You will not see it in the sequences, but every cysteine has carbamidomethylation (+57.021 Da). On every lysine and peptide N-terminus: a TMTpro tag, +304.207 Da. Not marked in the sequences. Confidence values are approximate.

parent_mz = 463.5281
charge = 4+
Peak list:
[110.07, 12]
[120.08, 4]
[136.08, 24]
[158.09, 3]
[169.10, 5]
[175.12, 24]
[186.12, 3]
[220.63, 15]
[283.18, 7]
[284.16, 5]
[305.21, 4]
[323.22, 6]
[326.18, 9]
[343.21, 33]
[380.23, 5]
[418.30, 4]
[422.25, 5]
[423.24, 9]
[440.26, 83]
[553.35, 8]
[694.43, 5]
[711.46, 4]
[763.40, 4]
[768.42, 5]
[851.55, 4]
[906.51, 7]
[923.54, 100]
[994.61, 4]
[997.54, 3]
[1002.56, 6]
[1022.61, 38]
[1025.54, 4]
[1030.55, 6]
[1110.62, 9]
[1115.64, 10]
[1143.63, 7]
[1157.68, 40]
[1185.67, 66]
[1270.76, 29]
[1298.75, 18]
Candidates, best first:
* LHRPDVYLLPPAR (0.99)
Chemical formula: C80[13C]7H140N22[15N]2O20
Matched intensity: 86%
Measured neutral mass: 1850.083 Da
Annotation: 110.07: H immonium, 136.08: Y immonium, 158.09: y_1-NH3, 169.10: int PA, 175.12: y_1, 220.63: y_4(2+), 305.21: intact tag, 326.18: y_3-NH3, 343.21: y_3, 418.30: b_1, 422.25: y_4-H2O, 423.24: y_4-NH3, 440.26: y_4, 553.35: y_5, 694.43: b_3-NH3, 711.46: b_3, 906.51: b_5-NH3, 923.54: b_5, 994.61: a_6, 1022.61: b_6, 1157.68: a_7, 1185.67: b_7, 1270.76: a_8, 1298.75: b_8

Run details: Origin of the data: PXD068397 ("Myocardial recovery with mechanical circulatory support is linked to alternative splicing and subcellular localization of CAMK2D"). The sample under study is from Homo sapiens. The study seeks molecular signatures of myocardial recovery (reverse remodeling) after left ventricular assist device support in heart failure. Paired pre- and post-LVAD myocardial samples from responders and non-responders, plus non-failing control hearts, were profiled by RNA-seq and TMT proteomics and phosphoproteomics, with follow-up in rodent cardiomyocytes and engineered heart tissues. The proteins had been digested by trypsin. Acquisition instrument: Q Exactive HF-X. These are deconvoluted peaks, so an ion of higher charge, the precursor included, can appear at its 1+ m/z.